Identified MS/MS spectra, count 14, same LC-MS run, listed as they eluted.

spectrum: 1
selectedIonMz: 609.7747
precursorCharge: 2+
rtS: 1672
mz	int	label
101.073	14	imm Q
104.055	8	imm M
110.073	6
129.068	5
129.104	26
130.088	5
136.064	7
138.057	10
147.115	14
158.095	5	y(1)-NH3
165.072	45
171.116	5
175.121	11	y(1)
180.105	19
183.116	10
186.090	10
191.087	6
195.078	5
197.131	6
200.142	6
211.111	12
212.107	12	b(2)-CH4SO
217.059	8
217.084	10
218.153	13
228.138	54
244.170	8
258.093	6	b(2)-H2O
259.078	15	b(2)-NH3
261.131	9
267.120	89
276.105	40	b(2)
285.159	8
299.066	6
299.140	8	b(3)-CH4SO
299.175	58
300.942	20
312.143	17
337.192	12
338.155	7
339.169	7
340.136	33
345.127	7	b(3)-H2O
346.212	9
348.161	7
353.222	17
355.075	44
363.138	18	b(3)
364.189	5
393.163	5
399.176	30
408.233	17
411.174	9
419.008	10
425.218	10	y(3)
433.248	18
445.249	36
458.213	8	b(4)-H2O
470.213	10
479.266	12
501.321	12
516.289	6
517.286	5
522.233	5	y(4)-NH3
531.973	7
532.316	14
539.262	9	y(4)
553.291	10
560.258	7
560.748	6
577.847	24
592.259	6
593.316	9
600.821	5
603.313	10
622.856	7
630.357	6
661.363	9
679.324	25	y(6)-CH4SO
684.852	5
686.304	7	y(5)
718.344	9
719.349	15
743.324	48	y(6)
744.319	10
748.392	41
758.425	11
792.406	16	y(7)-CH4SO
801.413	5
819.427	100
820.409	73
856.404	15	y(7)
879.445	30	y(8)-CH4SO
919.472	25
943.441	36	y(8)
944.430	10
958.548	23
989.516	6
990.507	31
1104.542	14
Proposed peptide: M[Oxidation]QSIGM[Oxidation]NSYR
Confidence: 90%
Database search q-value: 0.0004

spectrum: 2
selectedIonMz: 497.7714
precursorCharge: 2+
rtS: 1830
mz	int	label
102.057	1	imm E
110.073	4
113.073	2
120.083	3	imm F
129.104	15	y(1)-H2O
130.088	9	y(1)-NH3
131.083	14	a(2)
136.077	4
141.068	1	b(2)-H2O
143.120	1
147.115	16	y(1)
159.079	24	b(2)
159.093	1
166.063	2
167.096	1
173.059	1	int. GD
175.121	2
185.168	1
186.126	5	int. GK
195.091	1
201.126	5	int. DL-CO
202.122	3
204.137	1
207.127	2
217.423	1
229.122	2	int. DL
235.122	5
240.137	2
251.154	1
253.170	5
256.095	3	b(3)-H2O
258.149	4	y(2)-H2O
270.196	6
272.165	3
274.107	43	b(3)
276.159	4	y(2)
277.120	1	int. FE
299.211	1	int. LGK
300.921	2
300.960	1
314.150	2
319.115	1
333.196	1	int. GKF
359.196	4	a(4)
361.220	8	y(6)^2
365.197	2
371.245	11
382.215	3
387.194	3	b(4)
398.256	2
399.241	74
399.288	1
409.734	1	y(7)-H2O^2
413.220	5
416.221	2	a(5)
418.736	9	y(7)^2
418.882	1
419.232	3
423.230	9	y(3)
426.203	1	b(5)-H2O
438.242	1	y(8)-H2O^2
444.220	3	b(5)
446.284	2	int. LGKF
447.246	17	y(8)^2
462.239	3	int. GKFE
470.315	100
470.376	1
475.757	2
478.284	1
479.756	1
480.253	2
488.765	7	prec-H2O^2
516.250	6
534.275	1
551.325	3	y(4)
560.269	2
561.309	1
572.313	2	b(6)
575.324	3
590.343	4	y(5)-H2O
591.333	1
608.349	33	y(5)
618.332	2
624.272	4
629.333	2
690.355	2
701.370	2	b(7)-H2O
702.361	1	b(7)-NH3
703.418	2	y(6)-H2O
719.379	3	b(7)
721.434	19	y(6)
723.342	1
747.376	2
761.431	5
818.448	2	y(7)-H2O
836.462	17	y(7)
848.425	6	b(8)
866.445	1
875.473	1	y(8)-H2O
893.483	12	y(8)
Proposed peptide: TGDLGKFEK
Confidence: 99%
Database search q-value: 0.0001

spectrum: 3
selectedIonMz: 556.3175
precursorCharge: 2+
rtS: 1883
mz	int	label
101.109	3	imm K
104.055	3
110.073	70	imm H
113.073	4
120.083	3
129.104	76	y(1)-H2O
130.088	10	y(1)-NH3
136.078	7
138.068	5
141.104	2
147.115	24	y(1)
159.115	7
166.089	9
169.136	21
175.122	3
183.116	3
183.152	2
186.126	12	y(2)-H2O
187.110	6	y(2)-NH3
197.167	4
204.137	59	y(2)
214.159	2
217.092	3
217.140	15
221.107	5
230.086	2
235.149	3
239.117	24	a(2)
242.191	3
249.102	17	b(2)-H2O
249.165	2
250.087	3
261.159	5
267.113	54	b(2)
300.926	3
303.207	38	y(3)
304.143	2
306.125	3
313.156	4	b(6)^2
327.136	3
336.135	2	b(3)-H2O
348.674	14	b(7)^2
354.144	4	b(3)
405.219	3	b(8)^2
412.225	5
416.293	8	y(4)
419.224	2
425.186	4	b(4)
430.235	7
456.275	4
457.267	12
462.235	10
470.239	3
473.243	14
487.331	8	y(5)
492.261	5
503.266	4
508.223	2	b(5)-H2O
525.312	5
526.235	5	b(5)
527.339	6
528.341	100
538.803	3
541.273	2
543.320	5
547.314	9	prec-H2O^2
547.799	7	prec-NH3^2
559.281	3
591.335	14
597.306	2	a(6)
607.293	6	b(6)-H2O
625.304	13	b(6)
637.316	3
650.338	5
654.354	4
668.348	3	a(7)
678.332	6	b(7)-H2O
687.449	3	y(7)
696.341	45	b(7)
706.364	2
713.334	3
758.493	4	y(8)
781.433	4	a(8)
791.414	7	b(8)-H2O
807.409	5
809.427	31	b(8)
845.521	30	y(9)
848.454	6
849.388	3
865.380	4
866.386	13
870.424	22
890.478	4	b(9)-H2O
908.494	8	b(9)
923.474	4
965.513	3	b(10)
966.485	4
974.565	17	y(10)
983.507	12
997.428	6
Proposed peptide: HESATVAIVGK
Confidence: 99%
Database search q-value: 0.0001
Probably co-isolated: KLGYFNQNK [z=2] - b(2) 242.191, y(2) 261.159, y(4) 503.266, y(5) 650.338, y(7) 870.424, y(8) 983.507

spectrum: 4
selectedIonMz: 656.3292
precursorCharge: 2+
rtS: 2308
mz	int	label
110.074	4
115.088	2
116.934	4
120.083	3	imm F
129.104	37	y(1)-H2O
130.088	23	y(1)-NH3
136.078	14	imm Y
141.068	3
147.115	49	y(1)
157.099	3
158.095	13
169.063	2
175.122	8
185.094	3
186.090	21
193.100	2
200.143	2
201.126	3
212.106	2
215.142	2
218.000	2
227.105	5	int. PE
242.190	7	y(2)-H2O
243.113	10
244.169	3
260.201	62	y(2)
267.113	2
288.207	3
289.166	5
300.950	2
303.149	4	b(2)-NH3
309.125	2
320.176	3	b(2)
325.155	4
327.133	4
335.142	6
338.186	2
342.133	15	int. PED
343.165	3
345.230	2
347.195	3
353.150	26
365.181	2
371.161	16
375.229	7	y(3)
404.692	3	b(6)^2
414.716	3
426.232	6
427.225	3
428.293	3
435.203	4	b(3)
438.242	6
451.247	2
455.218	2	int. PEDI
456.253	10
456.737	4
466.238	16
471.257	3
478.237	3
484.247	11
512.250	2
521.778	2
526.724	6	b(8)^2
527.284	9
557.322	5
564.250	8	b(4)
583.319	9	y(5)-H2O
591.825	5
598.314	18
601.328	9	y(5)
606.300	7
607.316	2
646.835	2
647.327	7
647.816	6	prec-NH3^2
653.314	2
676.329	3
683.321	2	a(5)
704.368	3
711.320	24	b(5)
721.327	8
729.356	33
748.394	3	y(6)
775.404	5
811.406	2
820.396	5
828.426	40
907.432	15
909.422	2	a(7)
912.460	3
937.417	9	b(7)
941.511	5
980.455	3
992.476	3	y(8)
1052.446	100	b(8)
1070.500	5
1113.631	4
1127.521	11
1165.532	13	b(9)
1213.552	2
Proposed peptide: YRDEFPEDIK
Confidence: 90%
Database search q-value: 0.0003
Probably co-isolated: NAGYSVDGAMAEK [z=2] - b(2) 186.090, b(3) 243.113, y(3) 347.195, y(4) 478.237, y(6) 606.300, y(7) 721.327, y(8) 820.396, y(9) 907.432, y(10) 1070.500, y(11) 1127.521

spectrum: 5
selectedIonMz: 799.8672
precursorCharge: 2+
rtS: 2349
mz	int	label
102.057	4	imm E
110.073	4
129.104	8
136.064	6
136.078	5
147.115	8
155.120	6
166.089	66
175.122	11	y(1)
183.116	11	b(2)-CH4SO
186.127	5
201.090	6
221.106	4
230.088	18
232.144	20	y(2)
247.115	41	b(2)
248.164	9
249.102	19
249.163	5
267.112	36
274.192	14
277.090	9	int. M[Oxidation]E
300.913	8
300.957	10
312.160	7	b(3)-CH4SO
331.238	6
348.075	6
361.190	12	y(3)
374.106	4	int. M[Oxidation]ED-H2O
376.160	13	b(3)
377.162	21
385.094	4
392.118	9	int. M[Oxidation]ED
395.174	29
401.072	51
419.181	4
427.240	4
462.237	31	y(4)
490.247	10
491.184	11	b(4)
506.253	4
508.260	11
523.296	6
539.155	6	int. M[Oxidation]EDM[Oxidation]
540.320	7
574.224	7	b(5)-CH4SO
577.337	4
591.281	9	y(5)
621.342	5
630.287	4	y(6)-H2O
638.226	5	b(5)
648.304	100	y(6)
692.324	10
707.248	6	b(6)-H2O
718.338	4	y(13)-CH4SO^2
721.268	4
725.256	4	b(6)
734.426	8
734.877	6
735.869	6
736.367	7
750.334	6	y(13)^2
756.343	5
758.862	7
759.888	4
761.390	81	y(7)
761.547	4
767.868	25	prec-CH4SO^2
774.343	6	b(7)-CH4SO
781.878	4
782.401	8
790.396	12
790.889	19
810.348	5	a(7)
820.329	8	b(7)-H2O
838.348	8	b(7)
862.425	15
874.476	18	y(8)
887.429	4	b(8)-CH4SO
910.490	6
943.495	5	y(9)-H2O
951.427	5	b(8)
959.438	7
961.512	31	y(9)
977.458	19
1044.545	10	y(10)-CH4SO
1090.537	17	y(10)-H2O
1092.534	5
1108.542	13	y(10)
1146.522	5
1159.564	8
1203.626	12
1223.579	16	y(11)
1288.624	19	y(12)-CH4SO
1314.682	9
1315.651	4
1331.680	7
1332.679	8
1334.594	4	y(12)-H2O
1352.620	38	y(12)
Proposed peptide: VM[Oxidation]EDM[Oxidation]SIIGETEGR
Confidence: 99%
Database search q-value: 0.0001
Probably co-isolated: EHQIIDGLGEEETK [z=2] - y(1) 147.115, y(2) 248.164, b(2) 267.112, b(3) 395.174, y(4) 506.253, b(4) 508.260, b(5) 621.342, y(6) 692.324, y(8) 862.425, y(9) 977.458, y(11) 1203.626, y(12) 1331.680

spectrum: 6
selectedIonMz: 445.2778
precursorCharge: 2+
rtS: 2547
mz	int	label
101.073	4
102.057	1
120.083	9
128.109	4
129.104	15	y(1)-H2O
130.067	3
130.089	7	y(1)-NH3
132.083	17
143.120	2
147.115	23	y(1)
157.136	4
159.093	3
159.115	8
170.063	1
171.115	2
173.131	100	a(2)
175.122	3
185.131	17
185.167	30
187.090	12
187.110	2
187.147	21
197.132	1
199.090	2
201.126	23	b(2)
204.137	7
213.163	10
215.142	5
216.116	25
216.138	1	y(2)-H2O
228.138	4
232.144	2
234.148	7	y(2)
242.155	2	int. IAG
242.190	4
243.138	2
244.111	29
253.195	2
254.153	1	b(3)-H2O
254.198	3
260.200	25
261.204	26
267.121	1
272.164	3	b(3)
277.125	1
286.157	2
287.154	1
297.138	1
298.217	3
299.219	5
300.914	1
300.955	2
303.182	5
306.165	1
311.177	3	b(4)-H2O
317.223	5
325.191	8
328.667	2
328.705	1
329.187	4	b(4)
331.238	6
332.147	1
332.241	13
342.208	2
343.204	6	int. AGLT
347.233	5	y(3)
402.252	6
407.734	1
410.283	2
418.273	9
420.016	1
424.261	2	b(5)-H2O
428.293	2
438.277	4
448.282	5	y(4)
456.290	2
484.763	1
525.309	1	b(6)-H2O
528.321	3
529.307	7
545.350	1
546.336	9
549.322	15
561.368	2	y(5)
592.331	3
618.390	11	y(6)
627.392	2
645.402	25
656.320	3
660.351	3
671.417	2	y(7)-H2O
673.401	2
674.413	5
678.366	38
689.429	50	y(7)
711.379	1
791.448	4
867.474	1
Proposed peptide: SIAGLTISK
Confidence: 99%
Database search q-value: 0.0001
Probably co-isolated: VIEFVAGR [z=2] - y(1) 175.122, b(2) 213.163, y(2) 232.144, y(3) 303.182, b(3) 342.208, y(4) 402.252, y(5) 549.322, y(6) 678.366, y(7) 791.448

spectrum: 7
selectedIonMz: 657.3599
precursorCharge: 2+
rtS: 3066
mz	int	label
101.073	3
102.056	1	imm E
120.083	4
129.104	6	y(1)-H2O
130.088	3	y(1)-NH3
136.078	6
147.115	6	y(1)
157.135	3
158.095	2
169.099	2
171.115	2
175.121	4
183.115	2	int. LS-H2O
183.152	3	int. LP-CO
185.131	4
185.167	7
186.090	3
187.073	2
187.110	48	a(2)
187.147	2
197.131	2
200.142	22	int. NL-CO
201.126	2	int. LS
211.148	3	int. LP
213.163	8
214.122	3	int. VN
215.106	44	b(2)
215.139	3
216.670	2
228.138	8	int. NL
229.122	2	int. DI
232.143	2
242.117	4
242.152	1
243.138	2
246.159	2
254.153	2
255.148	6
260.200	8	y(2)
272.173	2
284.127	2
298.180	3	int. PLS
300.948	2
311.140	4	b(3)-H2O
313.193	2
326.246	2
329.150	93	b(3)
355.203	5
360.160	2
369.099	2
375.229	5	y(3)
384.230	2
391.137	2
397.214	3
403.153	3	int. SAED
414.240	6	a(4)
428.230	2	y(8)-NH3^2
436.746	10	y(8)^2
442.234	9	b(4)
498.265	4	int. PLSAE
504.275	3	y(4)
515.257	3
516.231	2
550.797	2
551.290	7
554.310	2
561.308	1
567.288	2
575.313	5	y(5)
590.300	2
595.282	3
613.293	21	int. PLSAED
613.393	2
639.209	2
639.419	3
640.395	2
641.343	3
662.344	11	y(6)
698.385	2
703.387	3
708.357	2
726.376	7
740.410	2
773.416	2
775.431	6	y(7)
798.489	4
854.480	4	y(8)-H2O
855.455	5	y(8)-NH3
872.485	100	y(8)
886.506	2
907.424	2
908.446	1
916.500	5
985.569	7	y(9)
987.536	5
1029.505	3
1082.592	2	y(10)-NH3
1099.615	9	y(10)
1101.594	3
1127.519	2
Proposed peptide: DVNLPLSAEDIK
Confidence: 99%
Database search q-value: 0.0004

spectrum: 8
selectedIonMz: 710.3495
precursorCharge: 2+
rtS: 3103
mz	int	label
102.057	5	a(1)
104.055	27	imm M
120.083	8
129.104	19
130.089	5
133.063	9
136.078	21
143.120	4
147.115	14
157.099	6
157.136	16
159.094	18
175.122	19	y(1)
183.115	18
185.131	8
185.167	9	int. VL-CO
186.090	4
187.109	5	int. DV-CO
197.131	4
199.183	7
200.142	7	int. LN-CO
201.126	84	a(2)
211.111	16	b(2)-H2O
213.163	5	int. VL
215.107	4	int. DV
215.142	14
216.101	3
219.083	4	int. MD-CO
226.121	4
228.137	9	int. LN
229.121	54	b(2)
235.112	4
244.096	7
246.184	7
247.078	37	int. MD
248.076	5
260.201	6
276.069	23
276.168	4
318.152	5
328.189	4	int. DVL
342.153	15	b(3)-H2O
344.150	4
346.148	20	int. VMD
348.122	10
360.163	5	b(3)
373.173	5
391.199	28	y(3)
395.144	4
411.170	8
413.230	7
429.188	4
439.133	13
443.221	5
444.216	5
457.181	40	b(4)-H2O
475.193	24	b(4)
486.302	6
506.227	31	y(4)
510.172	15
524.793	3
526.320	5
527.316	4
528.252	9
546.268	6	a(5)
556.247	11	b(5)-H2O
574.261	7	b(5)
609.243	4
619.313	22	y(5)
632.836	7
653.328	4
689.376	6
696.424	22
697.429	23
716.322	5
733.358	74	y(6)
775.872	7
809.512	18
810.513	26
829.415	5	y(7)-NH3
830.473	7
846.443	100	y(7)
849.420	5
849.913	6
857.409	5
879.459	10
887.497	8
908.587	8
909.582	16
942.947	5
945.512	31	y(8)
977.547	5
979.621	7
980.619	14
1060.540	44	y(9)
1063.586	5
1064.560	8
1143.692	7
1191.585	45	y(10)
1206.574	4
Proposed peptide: EVMDVLNIDSER
Confidence: 90%
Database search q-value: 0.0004

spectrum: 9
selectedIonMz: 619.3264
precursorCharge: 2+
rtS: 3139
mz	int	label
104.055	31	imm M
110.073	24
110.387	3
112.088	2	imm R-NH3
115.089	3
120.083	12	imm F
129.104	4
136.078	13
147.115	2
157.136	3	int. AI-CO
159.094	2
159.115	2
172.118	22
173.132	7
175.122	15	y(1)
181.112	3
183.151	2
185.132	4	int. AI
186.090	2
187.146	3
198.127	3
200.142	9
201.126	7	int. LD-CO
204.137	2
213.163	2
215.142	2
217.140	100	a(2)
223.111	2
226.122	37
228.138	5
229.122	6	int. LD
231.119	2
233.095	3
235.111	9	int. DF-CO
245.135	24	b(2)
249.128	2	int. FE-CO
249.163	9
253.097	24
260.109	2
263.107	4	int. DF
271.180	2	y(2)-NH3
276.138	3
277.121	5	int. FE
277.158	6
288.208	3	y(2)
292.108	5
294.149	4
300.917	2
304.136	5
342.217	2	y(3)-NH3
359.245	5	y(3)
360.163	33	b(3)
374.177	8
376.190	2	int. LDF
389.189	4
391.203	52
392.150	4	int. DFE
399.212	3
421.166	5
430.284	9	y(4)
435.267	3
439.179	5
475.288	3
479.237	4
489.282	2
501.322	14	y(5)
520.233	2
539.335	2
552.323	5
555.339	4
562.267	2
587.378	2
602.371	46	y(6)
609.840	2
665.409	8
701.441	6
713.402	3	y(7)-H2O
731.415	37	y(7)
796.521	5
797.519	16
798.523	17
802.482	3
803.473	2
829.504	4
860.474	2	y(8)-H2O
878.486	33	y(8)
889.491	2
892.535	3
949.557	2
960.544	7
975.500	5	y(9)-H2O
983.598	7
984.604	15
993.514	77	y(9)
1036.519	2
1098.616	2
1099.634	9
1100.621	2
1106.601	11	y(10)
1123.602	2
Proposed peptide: MLDFETAAAIR
Confidence: 99%
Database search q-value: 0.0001
Probably co-isolated: IYMQVINSLR [z=2] - b(2) 277.158, y(4) 489.282, y(6) 701.441, y(7) 829.504, y(8) 960.544, y(9) 1123.602

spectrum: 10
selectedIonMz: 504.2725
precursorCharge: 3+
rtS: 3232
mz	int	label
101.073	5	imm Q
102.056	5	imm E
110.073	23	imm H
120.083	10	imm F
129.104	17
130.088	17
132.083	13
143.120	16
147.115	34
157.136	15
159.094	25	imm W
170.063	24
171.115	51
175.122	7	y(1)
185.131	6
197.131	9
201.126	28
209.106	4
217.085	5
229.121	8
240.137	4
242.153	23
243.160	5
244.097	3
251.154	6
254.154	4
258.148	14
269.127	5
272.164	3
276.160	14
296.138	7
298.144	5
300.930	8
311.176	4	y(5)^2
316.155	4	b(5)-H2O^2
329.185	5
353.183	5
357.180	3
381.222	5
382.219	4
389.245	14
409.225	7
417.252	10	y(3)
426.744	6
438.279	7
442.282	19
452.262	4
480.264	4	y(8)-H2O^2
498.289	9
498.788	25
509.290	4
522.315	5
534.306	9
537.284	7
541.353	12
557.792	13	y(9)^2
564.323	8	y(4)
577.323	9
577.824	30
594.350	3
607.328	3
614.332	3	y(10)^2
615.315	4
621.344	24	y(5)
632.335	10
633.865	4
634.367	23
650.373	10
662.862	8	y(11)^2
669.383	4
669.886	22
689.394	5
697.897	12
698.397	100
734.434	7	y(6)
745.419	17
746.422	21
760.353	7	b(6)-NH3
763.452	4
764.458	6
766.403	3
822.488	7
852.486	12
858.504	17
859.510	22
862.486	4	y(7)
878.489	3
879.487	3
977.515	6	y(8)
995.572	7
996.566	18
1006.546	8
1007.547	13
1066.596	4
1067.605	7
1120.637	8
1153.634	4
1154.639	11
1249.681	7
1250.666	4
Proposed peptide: WPLHDQLGFLER
Confidence: 90%
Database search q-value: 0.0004
Probably co-isolated: LGALSAHLLQDLEK [z=3] - y(1) 147.115, b(2) 171.115, b(3) 242.153, y(2) 276.160, y(3) 389.245, y(5) 632.335, b(7) 650.373, y(6) 745.419, b(8) 763.452, y(7) 858.504, y(8) 995.572, y(9) 1066.596, y(10) 1153.634

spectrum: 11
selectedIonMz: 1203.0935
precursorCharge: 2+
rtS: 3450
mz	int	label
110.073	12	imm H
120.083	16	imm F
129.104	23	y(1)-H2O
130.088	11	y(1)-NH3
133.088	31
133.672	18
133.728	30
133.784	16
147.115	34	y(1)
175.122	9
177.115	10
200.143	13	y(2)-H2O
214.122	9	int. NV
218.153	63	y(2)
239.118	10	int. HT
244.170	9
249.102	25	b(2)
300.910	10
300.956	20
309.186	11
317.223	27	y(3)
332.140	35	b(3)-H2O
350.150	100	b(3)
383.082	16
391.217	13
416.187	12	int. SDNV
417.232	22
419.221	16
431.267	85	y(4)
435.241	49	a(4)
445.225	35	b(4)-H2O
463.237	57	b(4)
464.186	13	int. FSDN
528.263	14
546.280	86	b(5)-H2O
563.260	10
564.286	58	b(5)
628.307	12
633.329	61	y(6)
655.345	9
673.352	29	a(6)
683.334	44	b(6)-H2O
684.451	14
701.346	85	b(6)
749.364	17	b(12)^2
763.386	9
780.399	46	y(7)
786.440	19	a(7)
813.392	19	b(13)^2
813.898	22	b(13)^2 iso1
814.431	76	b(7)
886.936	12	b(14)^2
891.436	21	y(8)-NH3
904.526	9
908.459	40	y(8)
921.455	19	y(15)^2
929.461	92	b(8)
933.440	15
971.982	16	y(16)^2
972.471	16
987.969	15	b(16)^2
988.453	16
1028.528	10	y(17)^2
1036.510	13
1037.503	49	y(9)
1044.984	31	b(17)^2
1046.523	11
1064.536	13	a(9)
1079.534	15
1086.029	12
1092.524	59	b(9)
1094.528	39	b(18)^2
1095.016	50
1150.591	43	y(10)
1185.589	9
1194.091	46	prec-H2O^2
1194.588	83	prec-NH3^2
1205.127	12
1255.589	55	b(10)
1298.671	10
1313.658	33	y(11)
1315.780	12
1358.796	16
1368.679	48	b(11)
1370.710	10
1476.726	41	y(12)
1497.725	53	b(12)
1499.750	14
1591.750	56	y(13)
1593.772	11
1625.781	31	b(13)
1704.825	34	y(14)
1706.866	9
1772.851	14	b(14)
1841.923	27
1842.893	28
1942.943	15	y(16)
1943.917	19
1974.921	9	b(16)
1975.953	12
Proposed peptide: [Gln->pyro-Glu]-QHTITHLDYYLEQFSDNVAK
Confidence: 99%
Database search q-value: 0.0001

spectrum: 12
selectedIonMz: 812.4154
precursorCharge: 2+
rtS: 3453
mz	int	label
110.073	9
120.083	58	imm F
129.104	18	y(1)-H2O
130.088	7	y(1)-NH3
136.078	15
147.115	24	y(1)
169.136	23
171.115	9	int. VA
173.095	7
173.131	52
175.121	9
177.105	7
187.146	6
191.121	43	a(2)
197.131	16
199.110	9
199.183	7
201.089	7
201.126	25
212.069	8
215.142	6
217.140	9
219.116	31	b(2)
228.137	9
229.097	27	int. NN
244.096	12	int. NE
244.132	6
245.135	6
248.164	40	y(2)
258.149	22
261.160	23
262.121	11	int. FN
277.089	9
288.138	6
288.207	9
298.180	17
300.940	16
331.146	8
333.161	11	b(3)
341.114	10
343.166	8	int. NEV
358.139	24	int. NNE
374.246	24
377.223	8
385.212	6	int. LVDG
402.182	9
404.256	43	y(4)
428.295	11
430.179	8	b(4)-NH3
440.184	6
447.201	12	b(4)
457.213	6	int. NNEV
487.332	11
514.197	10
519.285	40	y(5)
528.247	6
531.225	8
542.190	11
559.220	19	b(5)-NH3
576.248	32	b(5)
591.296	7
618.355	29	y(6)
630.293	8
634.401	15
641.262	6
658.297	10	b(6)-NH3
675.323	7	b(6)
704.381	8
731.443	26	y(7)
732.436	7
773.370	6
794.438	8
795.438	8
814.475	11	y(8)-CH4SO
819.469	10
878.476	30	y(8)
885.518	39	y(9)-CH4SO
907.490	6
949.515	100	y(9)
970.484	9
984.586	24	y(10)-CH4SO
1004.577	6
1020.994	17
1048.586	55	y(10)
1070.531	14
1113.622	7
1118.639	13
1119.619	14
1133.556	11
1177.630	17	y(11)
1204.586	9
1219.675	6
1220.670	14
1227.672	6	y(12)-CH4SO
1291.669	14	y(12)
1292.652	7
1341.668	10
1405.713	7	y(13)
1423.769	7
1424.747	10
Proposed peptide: AFNNEVAM[Oxidation]LVDGVTK
Confidence: 99%
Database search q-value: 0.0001
Probably co-isolated: SIGFTNEQIFIINK [z=2] - b(2) 201.126, b(3) 258.149, y(2) 261.160, y(3) 374.246, y(4) 487.332, y(5) 634.401, y(9) 1118.639, y(12) 1423.769

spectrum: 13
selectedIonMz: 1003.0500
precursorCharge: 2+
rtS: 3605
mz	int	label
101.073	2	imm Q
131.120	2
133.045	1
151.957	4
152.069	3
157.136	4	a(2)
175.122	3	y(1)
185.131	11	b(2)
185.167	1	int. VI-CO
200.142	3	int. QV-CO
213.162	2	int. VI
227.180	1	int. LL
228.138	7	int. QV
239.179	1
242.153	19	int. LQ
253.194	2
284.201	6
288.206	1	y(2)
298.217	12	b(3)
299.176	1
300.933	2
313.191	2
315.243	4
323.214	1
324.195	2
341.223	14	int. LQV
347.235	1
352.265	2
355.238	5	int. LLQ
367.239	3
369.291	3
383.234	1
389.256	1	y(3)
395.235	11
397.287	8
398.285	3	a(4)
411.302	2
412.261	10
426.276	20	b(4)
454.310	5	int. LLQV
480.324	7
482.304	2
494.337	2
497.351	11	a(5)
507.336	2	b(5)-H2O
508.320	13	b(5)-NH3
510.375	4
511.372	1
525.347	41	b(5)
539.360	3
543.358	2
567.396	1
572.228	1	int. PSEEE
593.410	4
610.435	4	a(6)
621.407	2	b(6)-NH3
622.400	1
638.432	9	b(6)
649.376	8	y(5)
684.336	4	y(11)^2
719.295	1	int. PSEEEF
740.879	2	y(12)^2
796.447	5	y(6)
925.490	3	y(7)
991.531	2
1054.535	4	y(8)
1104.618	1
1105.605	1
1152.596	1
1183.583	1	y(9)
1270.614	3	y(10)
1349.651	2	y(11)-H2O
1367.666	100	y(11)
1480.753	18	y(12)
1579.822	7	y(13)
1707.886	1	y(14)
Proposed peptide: ALLQVIPSEEEFPYTIR
Confidence: 99%
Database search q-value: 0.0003

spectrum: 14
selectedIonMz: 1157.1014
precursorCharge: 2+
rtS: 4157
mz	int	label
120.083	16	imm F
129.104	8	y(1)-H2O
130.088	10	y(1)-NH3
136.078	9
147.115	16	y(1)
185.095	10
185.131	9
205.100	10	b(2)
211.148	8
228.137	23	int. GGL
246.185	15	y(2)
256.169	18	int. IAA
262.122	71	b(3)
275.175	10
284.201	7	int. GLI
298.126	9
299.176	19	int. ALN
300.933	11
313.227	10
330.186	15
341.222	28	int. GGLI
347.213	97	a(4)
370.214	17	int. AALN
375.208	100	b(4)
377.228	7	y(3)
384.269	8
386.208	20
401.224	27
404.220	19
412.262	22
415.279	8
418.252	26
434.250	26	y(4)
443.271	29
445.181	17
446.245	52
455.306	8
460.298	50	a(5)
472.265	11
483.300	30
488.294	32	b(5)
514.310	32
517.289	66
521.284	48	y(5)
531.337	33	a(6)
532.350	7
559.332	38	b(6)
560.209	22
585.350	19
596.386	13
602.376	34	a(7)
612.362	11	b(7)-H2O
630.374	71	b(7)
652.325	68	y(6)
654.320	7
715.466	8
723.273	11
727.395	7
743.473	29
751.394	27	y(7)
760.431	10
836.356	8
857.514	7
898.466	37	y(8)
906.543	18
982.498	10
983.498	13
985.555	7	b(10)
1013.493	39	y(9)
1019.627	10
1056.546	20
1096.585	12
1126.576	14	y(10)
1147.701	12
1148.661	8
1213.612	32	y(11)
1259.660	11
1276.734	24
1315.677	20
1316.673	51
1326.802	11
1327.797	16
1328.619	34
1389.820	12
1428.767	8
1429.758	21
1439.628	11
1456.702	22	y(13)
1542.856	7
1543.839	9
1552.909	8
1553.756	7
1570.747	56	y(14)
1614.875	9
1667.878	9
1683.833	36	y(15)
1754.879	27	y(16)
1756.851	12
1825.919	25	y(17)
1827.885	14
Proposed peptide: FGGLIAALNQDSIDFVMSGMVK
Confidence: 99%
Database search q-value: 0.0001

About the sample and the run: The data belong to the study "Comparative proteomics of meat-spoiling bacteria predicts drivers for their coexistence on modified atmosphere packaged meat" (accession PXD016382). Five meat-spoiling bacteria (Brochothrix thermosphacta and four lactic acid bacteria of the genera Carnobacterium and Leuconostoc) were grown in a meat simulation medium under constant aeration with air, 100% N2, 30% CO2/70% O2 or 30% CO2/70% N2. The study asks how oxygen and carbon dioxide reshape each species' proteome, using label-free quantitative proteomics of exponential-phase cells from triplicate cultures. Sample details: material: bacterial cells; medium: meat simulation medium; time: exponential growth phase. Protein cleavage by trypsin. MS2 spectra: HCD, acquired on Q Exactive HF-X.